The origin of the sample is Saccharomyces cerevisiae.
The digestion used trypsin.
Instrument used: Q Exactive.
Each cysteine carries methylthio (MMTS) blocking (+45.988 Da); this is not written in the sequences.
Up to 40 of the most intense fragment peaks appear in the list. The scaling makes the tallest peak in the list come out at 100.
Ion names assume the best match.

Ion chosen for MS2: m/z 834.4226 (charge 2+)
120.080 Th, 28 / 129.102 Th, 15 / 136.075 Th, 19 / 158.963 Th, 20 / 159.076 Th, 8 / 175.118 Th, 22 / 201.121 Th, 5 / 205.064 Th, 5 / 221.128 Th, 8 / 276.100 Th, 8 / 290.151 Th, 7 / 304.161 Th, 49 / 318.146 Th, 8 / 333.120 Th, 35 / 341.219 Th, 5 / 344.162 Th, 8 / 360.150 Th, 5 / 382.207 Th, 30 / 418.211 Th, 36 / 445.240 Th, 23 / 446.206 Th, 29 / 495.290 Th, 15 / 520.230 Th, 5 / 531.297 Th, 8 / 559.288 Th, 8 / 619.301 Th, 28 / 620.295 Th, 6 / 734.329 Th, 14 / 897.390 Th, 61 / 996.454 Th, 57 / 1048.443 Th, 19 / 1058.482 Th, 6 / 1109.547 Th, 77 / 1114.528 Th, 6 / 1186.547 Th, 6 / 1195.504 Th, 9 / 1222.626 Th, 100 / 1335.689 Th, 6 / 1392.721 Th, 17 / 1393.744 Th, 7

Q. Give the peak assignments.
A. 175.12 is y1 +R, 304.16 is y2 +E, 520.23 is y4 +TD, 619.30 is y5 +V, 734.33 is y6 +D, 897.39 is y7 +Y, 996.45 is y8 +V, 1109.55 is y9 +L, 1222.63 is y10 +I, 1392.72 is y12 +GI, 276.10 is b3 +GAM(ox), 333.12 is b4 +G, 446.21 is b5 +I, 559.29 is b6 +I, 382.21 is b5-CH4SO, 495.29 is b6-CH4SO, 418.21 is a5, 531.30 is a6, 201.12 is int. VT, 205.06 is int. M(ox)G, 318.15 is int. M(ox)GI, 136.08 is immonium Y

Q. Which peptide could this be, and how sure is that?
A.
#1 GAM(ox)GIILVYDVTDER: 0.99